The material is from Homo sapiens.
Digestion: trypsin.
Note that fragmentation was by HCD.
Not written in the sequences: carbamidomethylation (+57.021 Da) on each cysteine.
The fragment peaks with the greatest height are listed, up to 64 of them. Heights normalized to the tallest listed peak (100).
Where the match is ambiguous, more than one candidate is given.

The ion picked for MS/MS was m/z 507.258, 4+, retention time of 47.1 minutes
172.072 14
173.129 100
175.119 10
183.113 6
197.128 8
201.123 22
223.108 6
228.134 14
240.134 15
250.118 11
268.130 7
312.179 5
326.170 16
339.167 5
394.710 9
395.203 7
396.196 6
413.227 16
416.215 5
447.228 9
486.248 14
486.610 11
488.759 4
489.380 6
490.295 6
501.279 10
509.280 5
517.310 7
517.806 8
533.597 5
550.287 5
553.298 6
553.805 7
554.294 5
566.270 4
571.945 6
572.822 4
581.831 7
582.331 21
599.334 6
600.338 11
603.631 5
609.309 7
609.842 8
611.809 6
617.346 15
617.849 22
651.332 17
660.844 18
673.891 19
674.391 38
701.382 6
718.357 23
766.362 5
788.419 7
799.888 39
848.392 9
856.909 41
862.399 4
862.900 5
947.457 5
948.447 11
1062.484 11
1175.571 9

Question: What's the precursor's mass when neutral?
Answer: Subtract 1.00728 from the m/z and multiply the result by 4: 2025.003 Da.

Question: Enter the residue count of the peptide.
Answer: Residue count: 17.

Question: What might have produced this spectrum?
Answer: TVINYDVARDIDTHTHR (0.99)

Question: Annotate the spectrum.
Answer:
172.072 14 n/a
173.129 100 a2
175.119 10 y1
183.113 6 b2-18
197.128 8 n/a
201.123 22 b2
223.108 6 n/a
228.134 14 int IN
240.134 15 n/a
250.118 11 n/a
268.130 7 n/a
312.179 5 y2
326.170 16 y5^2+
339.167 5 n/a
394.710 9 n/a
395.203 7 n/a
396.196 6 y3-17
413.227 16 y3
416.215 5 n/a
447.228 9 n/a
486.248 14 n/a
486.610 11 n/a
488.759 4 n/a
489.380 6 n/a
490.295 6 n/a
501.279 10 n/a
509.280 5 n/a
517.310 7 n/a
517.806 8 n/a
533.597 5 y13^3+
550.287 5 y4
553.298 6 n/a
553.805 7 n/a
554.294 5 n/a
566.270 4 n/a
571.945 6 n/a
572.822 4 n/a
581.831 7 n/a
582.331 21 n/a
599.334 6 n/a
600.338 11 n/a
603.631 5 n/a
609.309 7 y15^3+
609.842 8 n/a
611.809 6 n/a
617.346 15 n/a
617.849 22 n/a
651.332 17 y5
660.844 18 y11^2+
673.891 19 n/a
674.391 38 n/a
701.382 6 n/a
718.357 23 y12^2+
766.362 5 y6
788.419 7 n/a
799.888 39 y13^2+
848.392 9 y14-17^2+
856.909 41 y14^2+
862.399 4 n/a
862.900 5 n/a
947.457 5 n/a
948.447 11 n/a
1062.484 11 n/a
1175.571 9 n/a

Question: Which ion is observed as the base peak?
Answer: m/z 173.129 = a2; the first 2 residues (TV), charge 1+, minus CO.